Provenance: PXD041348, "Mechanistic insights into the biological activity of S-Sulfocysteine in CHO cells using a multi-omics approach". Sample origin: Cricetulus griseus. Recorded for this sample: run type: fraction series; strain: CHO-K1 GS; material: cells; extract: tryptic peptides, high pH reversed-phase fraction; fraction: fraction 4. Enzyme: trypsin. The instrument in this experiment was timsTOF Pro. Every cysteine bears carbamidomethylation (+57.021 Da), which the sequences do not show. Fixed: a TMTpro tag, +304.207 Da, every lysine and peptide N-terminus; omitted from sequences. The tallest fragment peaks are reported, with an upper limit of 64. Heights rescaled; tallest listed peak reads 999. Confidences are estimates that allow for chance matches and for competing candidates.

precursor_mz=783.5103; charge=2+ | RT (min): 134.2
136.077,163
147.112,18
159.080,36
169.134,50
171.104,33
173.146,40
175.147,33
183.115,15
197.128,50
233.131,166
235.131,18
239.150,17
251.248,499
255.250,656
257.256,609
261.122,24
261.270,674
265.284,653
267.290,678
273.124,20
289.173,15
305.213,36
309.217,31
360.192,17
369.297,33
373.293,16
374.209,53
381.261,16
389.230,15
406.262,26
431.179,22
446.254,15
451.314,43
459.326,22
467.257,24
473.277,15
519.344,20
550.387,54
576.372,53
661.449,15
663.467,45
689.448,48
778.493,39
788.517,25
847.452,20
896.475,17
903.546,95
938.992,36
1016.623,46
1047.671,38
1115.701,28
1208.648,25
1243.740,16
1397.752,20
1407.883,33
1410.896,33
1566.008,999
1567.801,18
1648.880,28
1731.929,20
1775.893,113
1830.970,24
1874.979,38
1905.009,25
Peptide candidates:
  TLGLVDIVK | high
Modifications: only the fixed ones
Elemental formula: C60[13C]14H130N12[15N]4O19
Calculated monoisotopic mass: 1565.0049 Da
Error: +0.7 ppm
Share of listed intensity explained: 23%
Bonds covered: 8 of 8
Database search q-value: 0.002
Cleavage: one end was not made by the enzyme
Order taken from the database: none
Fragment matches: 1566.008 -> parent, 903.546 -> b_6, 550.387 -> y_2, 576.372 -> b_3, 689.448 -> b_4, 1016.623 -> b_7, 663.467 -> y_3, 451.314 -> y_1, 778.493 -> y_4, 1047.671 -> y_7, 305.213 -> tag ion, 1115.701 -> b_8, 406.262 -> b_1, 788.517 -> b_5, 519.344 -> b_2